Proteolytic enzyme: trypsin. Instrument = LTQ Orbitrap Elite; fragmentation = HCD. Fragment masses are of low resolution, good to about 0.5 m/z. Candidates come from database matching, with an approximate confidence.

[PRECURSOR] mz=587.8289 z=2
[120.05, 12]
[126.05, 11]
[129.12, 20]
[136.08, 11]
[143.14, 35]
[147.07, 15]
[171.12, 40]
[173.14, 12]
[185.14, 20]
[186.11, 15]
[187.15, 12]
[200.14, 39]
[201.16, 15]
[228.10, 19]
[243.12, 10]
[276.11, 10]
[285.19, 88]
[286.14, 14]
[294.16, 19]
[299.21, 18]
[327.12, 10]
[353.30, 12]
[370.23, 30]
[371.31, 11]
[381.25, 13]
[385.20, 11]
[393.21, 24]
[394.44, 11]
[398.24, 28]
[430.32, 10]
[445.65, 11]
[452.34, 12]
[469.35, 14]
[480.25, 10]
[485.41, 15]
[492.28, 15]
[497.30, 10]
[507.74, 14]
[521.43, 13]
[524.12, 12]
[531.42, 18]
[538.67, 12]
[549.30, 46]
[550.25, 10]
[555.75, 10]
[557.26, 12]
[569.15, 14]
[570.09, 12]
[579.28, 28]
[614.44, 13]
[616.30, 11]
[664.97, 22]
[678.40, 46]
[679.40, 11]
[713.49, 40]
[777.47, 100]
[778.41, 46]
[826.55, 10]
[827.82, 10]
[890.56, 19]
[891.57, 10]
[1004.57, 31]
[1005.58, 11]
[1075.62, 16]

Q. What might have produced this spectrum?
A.
  VANIVEGVVM[+15.9949]K	0.99

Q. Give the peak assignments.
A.
147.07: y1
294.16: y2
393.21: y3
492.28: y4
549.30: y5
678.40: y6
777.47: y7
890.56: y8
1004.57: y9
1075.62: y10
171.12: b2
285.19: b3
398.24: b4
497.30: b5
129.12: y1-H2O
276.11: y2-H2O
381.25: b4-NH3
480.25: b5-NH3
143.14: a2
370.23: a4
469.35: a5
550.25: y5 iso1
679.40: y6 iso1
778.41: y7 iso1
891.57: y8 iso1
1005.58: y9 iso1

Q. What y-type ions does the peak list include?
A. y1, y2, y3, y4, y5, y6, y7, y8, y9 and y10.

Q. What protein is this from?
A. Phosphate transport regulator (Ccel_2118, B8I430, Ruminiclostridium cellulolyticum), residues 195 to 205.

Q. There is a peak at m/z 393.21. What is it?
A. For m/z 393.21, the assignment is y3: the last 3 residues (VMK), charge 1+.